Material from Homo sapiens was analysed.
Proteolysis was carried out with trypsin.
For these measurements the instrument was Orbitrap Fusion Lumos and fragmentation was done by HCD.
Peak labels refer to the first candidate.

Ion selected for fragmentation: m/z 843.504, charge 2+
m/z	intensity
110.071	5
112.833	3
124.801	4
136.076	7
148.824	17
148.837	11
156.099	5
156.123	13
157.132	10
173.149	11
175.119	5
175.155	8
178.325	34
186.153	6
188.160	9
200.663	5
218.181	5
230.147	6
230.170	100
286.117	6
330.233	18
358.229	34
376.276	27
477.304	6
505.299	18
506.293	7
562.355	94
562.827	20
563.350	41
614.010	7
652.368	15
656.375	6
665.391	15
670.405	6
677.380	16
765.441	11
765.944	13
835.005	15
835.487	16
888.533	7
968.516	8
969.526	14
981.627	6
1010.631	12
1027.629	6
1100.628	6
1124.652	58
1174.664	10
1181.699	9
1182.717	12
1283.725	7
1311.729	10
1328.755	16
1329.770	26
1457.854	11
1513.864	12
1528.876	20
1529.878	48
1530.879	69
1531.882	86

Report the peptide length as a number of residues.
A total of 7 residues.

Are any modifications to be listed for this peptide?
Yes, it is modified: a TMT 6/10/11-plex tag on the N-terminus, a TMT 6/10/11-plex tag on K4 and a TMT 6/10/11-plex tag on K7.

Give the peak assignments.
y1 376.28; y2 562.36; y3 677.38; y5 1181.70; y6 1328.76; b1 358.23; b2 505.30; b3 652.37; b5 1124.65; b5(2+) 562.83; y6-NH3 1311.73; y6-NH3(2+) 656.38; a1 330.23; a2 477.30; parent-NH3(2+) 835.01; cleaved tag 230.17

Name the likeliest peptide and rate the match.
(+229.16)-QFFK(+229.16)DWK(+229.16), 0.99

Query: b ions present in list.
b1, b2, b3 and b5.